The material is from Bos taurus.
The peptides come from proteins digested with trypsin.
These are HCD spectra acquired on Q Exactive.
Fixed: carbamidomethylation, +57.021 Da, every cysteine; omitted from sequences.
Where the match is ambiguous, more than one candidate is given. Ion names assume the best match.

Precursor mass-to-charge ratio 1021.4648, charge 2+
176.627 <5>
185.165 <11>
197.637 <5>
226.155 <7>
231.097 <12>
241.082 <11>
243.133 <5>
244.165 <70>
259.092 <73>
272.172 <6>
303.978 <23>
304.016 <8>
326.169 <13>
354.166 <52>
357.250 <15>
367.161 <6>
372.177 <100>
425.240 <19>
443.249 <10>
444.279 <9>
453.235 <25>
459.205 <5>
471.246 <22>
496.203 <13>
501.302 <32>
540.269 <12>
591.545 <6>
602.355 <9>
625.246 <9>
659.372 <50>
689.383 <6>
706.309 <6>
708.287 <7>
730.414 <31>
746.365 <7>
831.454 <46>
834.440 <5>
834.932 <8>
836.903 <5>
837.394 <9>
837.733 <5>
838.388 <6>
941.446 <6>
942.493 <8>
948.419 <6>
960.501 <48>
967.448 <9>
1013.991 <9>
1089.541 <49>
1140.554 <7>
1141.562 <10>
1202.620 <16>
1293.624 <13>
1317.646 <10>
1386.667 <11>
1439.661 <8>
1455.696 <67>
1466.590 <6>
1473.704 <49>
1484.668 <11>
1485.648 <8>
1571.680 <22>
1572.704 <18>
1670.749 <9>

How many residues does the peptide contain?
It has 19 residues.

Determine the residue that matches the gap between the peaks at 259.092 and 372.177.
Gap: 113.085 | Match: leucine or isoleucine (L/I) | Residue mass: 113.084

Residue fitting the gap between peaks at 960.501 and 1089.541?
A gap of 129.040 fits glutamate (E), residue mass 129.043.

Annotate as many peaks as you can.
226.155 y2-H2O | 231.097 a2 | 241.082 b2-H2O | 243.133 internal-EL | 244.165 y2 | 259.092 b2 | 354.166 b3-H2O | 357.250 y3 | 372.177 b3 | 443.249 a4 | 444.279 y4 | 453.235 b4-H2O | 471.246 b4 | 501.302 y5 | 540.269 b5-H2O | 602.355 y6 | 659.372 y7 | 730.414 y8 | 831.454 y9 | 942.493 y10-H2O | 948.419 y18-NH3++ | 960.501 y10 | 1089.541 y11 | 1202.620 y12 | 1317.646 y13 | 1386.667 y14-H3PO4 | 1473.704 y15-H3PO4 | 1484.668 y14 | 1571.680 y15 | 1670.749 y16

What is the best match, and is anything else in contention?
1. EELVSS(ph)DLEETAGTGSLPK	0.85
2. EELVS(ph)SDLEETAGTGSLPK	0.15
Same sequence; the site is what is uncertain.

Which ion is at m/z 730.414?
m/z 730.414 is due to y8, that is, the last 8 residues (AGTGSLPK), charge 1+.

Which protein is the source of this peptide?
Nucleolar protein 56 (NOP56, Q3SZ63), residues 514 to 532.

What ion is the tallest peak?
m/z 372.177 is labelled b3, which refers to the first 3 residues (EEL), charge 1+.

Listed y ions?
y2, y3, y4, y5, y6, y7, y8, y9, y10, y11, y12, y13, y14, y15 and y16.